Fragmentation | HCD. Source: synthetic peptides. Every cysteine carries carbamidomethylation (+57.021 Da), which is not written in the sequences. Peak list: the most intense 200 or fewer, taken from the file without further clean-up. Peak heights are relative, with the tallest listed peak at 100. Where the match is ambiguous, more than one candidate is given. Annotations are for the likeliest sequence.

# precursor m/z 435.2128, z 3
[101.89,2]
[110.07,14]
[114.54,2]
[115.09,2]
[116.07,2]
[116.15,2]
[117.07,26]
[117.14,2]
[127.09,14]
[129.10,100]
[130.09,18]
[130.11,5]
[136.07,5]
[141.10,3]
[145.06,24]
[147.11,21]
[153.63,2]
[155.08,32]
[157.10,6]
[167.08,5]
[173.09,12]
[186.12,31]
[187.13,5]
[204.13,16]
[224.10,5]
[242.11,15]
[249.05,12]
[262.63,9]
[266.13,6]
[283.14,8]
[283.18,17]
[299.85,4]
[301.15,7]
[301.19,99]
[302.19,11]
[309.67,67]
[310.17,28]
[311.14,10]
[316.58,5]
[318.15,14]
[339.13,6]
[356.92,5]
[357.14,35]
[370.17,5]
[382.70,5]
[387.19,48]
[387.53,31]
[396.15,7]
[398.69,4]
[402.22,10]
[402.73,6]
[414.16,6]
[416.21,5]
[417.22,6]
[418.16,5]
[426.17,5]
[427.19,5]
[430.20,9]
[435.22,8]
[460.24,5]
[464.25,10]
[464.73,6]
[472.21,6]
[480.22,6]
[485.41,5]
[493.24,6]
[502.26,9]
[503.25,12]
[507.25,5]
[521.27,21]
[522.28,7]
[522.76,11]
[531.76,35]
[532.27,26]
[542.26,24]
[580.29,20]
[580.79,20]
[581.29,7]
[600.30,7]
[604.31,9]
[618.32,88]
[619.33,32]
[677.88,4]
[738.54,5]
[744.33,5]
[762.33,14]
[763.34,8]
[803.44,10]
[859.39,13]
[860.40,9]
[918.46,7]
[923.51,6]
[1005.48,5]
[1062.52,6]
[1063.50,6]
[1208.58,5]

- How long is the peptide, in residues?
  Length: 14 residues.

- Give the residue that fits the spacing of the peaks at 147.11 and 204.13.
  Taking the difference yields 57.02, in agreement with glycine (G), residue mass 57.02.

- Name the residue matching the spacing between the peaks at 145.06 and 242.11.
  The interval measures 97.05 and matches proline (P), residue mass 97.05.

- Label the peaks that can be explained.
  147.11 y1 +K, 204.13 y2 +G, 301.19 y3 +P, 464.25 y4 +Y, 521.27 y5 +G, 618.32 y6 +P, 309.67 y6++, 803.44 y8 +GK, 402.22 y8++, 918.46 y9 +D, 1005.48 y10 +S, 503.25 y10++, 1062.52 y11 +G, 531.76 y11++, 580.29 y12++ +P, 387.19 y12+++, 416.21 y13+++ +S, 145.06 b2 +GS, 242.11 b3 +P, 129.10 y1-H2O, 130.09 y1-NH3, 186.12 y2-H2O, 283.18 y3-H2O, 301.15 y6-NH3++, 522.76 y11-H2O++, 224.10 b3-H2O, 117.07 a2, 127.09 int. PG-CO, 155.08 int. PG, 318.15 int. PGY, 357.14 int. PGSD, 414.16 int. PGSDG, 542.26 int. PGSDGK, 136.07 imm. Y, 130.11 y1-H2O isotope, 187.13 y2-H2O isotope, 302.19 y3 isotope, 310.17 y6++ isotope, 387.53 y12+++ isotope, 402.73 y8++ isotope, 522.28 y5 isotope, 532.27 y11++ isotope, 580.79 y12++ isotope, 581.29 y12++ 2nd isotope, 619.33 y6 isotope

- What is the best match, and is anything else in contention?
  #1 GSPGSDGKPGYPGK | 0.99